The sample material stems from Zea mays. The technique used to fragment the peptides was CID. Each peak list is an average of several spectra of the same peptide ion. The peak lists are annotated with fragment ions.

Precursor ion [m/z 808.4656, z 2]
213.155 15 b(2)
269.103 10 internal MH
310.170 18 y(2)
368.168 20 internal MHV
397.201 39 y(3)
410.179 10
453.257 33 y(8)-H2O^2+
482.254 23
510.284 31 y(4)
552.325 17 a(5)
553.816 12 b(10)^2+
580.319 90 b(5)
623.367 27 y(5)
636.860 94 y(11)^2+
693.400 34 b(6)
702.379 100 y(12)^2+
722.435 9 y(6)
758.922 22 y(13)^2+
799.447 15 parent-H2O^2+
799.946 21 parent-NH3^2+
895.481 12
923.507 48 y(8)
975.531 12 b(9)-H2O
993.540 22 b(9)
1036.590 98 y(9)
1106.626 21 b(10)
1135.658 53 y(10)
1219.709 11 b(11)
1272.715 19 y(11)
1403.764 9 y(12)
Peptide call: VIMHVINSVLLSYK (prob. 99%)
Explained intensity: 95%; Backbone bonds with an ion: 11 of 13; Stretches of unproven order: N7-S8, Y13-K14